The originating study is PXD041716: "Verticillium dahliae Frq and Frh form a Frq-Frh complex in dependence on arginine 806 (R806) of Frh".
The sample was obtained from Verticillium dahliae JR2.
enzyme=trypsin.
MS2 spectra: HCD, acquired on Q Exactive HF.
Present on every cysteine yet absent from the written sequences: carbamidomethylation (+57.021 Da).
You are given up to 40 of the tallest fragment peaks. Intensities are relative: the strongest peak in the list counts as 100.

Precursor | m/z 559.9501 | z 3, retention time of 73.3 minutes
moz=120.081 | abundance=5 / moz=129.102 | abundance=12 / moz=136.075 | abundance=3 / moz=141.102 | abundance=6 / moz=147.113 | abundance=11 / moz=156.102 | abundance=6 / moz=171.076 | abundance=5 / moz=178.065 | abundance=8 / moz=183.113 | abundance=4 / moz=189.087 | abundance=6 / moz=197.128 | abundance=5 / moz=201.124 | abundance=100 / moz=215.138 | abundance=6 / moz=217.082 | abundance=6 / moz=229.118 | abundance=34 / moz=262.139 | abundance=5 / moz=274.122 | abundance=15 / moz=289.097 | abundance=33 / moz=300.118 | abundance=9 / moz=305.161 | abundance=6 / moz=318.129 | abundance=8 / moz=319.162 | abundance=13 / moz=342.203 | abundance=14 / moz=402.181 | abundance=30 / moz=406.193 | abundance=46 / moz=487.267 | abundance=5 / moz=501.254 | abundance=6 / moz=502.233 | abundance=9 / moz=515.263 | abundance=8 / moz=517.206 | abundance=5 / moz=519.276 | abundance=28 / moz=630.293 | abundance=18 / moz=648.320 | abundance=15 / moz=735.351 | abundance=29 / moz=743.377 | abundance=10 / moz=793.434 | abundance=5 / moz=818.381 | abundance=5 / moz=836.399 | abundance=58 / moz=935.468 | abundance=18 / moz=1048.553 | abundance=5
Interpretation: DIICQIVTSEISGDK [confident]
Formula: C70H120N18O27S; Monoisotopic mass: 1676.8291 Da; Share of listed intensity explained: 89%; Backbone bonds with an ion: 13 of 14; Neutral mass: 1676.828 Da; Order not fixed by the main ion series: D1-I2
Annotated peaks: y1 at 147.11 | y2 at 262.14 | y3 at 319.16 | y4 at 406.19 | y5 at 519.28 | y6 at 648.32 | y7 at 735.35 | y8 at 836.40 | y9 at 935.47 | y10 at 1048.55 | b2 at 229.12 | b3 at 342.20 | b4 at 502.23 | b5 at 630.29 | b6 at 743.38 | y1-H2O at 129.10 | y8-H2O at 818.38 | a2 at 201.12 | internal-TS-H2O at 171.08 | internal-TS at 189.09 | internal-SE at 217.08 | internal-IC at 274.12 | internal-CQ at 289.10 | internal-TSE-H2O at 300.12 | internal-TSE at 318.13 | internal-ICQ at 402.18 | internal-IICQ at 515.26